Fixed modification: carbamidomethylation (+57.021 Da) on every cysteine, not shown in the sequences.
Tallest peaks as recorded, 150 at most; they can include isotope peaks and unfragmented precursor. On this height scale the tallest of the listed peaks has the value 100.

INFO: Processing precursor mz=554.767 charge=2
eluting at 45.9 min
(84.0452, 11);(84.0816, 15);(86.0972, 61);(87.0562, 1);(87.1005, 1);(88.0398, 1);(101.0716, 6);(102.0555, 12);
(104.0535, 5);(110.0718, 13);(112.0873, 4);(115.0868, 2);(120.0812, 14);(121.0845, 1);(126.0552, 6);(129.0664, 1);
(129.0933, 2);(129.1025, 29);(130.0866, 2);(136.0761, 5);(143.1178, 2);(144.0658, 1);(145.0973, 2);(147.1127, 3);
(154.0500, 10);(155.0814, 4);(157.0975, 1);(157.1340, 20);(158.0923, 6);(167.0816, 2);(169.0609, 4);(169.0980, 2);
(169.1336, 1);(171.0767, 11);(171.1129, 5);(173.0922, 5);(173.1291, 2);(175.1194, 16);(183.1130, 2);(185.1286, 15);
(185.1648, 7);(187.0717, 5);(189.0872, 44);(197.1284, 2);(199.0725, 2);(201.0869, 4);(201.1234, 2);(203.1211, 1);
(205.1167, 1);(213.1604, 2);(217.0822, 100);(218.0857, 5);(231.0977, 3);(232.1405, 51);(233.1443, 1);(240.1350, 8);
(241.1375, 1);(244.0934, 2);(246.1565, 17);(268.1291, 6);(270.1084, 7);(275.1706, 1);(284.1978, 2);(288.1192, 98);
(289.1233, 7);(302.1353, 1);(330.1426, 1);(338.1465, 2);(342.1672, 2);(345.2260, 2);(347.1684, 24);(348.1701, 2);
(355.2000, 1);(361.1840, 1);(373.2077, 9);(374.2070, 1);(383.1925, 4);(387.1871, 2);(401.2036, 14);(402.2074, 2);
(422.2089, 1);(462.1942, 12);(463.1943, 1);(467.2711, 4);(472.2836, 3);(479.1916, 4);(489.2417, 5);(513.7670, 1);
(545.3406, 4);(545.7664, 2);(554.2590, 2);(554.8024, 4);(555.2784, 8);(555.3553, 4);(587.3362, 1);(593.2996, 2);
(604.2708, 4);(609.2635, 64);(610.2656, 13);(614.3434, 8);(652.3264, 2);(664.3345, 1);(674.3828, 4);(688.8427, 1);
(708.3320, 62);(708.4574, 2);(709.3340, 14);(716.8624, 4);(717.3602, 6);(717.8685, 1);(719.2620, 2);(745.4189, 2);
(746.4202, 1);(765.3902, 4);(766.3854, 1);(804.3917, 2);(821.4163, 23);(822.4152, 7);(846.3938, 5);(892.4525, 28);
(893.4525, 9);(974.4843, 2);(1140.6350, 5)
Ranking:
1) SEALVFDDGR (prob. 99%)
Modified residues: none
Monoisotopic mass: 1107.5197 Da
Intensity explained: 69%
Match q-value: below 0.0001
Species: Paracoccus denitrificans
Precursor neutral mass: 1107.519 Da
Matched peaks:
immonium E-H2O: 84.0452
immonium L/I: 86.0972
immonium L/I M+1: 87.1005
immonium D: 88.0398
immonium E: 102.0555
immonium R-NH3: 112.0873
immonium F: 120.0812
immonium F M+1: 121.0845
y(1)-NH3: 158.0923
internal EA-CO: 173.0922
y(1): 175.1194
internal LV-CO: 185.1648
a(2): 189.0872
b(2)-H2O: 199.0725
internal EA: 201.0869
internal LV: 213.1604
b(2): 217.0822
b(2) M+1: 218.0857
y(2): 232.1405
y(2) M+1: 233.1443
b(3)-H2O: 270.1084
internal ALV: 284.1978
b(3): 288.1192
b(3) M+1: 289.1233
y(3)-NH3: 330.1426
y(3): 347.1684
y(3) M+1: 348.1701
a(4): 373.2077
b(4)-H2O: 383.1925
b(4): 401.2036
b(4) M+1: 402.2074
y(4): 462.1942
y(4) M+1: 463.1943
precursor-H2O²⁺: 545.7664
y(5): 609.2635
y(5) M+1: 610.2656
y(6): 708.3320
y(6) M+1: 709.3340
y(7)-NH3: 804.3917
y(7): 821.4163
y(7) M+1: 822.4152
y(8): 892.4525
y(8) M+1: 893.4525
Further peaks fit a co-eluting peptide: LAEAHPGQLAETVAVR/3 at m/z 554.64, with b(2) 185.1286, y(3) 345.2260, y(5) 545.3406, y(6) 674.3828, y(7) 745.4189, y(11) 1140.6350

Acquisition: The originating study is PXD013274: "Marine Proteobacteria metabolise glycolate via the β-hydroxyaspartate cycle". The sample was obtained from Paracoccus denitrificans PD1222. Digestion of the proteins employed trypsin. What were the spectra measured on? Q Exactive.